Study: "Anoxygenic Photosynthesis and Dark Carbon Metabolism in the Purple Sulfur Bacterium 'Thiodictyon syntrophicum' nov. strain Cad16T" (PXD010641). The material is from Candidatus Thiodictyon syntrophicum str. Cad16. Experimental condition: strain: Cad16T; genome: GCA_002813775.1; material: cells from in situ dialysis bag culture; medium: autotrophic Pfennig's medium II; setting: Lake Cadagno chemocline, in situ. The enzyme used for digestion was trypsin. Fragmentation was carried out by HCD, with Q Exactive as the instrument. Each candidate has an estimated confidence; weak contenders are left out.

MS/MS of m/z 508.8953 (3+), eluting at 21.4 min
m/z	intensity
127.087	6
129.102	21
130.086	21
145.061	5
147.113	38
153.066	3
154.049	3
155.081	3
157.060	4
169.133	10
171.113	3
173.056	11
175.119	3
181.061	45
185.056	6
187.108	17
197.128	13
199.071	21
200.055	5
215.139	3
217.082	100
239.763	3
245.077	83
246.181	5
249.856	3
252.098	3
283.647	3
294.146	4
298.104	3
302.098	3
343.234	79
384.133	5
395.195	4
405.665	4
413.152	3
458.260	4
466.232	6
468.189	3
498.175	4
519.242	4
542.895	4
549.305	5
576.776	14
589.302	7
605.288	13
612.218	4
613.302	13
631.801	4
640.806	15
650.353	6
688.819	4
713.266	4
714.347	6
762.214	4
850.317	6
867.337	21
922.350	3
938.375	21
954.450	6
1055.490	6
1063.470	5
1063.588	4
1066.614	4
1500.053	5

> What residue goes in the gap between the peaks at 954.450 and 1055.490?
Gap: 101.040 | Match: threonine (T) | Residue mass: 101.048

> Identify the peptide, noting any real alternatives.
DEAGPTNNHMDPVK
Est. probability: 99%

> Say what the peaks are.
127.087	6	internal-GP-CO
129.102	21	y1-H2O
130.086	21	y1-NH3
145.061	5	?
147.113	38	y1
153.066	3	?
154.049	3	?
155.081	3	internal-GP
157.060	4	?
169.133	10	internal-PV-CO
171.113	3	?
173.056	11	?
175.119	3	?
181.061	45	?
185.056	6	?
187.108	17	?
197.128	13	internal-PV
199.071	21	?
200.055	5	?
215.139	3	?
217.082	100	a2
239.763	3	?
245.077	83	b2
246.181	5	y2
249.856	3	?
252.098	3	?
283.647	3	?
294.146	4	?
298.104	3	b3-H2O
302.098	3	?
343.234	79	y3
384.133	5	internal-HMD
395.195	4	?
405.665	4	?
413.152	3	?
458.260	4	y4
466.232	6	?
468.189	3	?
498.175	4	internal-NHMD
519.242	4	y9-H2O(2+)
542.895	4	?
549.305	5	?
576.776	14	y10(2+)
589.302	7	y5
605.288	13	y11(2+)
612.218	4	?
613.302	13	?
631.801	4	y12-H2O(2+)
640.806	15	y12(2+)
650.353	6	?
688.819	4	?
713.266	4	?
714.347	6	?
762.214	4	?
850.317	6	?
867.337	21	?
922.350	3	?
938.375	21	?
954.450	6	y8
1055.490	6	y9
1063.470	5	?
1063.588	4	?
1066.614	4	?
1500.053	5	?